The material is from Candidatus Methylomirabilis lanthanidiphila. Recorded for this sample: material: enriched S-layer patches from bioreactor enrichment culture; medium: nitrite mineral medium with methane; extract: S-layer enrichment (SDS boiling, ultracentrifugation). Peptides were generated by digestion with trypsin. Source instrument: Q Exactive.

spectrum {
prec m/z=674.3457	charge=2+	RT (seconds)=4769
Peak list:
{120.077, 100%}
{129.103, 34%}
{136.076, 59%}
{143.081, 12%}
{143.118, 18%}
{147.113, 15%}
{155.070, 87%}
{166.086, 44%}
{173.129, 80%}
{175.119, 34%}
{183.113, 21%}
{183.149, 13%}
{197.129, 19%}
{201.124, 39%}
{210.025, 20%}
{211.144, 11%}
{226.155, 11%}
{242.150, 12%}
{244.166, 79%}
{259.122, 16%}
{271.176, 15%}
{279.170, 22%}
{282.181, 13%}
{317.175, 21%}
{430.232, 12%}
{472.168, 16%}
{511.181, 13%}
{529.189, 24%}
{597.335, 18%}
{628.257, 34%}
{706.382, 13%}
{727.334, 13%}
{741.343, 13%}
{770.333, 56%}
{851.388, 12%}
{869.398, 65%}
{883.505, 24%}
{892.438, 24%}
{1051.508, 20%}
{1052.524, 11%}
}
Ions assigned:
166.086 → y1
279.170 → y2
143.081 → b2
242.150 → b3
770.333 → b9
869.398 → b10
851.388 → b10-H2O
1051.508 → b12-H2O
472.168 → internal PDSGD
Hits: {"AAVGPDSGDVISIF": "90%"}
Modified residues: none | Monoisotopic mass: 1346.6718 Da | Precursor error: +3.7 ppm | Intensity explained: 22% | Cleavages seen: 6 of 13 | From protein: Uncharacterized protein (MELA_02082, A0A564ZLG0) | Position in protein: 496-509 | Specificity: one end was not made by the enzyme | Order not shown by the fragments: G4-D9, I11-S12